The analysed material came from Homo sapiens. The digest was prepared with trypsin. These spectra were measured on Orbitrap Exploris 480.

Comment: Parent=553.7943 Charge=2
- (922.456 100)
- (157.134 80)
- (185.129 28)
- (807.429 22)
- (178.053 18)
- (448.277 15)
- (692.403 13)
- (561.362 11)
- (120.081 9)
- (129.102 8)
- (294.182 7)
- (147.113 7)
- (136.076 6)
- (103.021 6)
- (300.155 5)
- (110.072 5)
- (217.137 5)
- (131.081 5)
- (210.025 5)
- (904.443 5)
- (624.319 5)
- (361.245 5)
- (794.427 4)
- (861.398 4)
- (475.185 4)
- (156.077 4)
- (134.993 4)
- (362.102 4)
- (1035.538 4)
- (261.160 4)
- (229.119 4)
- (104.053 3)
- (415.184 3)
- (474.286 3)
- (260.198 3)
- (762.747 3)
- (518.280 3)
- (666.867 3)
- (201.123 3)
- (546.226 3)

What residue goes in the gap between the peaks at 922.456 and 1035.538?
Subtraction gives 113.082, which matches the residue mass of leucine or isoleucine (L/I) (113.084).

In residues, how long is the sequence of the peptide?
Residue count: 10.

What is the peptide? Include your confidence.
ALDDMISTLK
Probability: 99%

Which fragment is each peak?
y8 (922.456); a2 (157.134); b2 (185.129); y7 (807.429); y4 (448.277); y6 (692.403); y5 (561.362); y1-H2O (129.102); y1 (147.113); b3 (300.155); y8-H2O (904.443); y3 (361.245); int(LDDM) (475.185); int(DDM) (362.102); y9 (1035.538); int(LD) (229.119); imm(M) (104.053); b4 (415.184); y2 (260.198); int(IS) (201.123); b5 (546.226)

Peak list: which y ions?
y1, y2, y3, y4, y5, y6, y7, y8 and y9.

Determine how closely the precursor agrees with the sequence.
Against the calculated m/z of 553.7917, the error is +4.6 ppm.

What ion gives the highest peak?
That's y8 at m/z 922.456, in other words the last 8 residues (DDMISTLK), charge 1+.

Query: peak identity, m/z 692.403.
You are looking at y6 at m/z 692.403, which corresponds to the last 6 residues (MISTLK), charge 1+.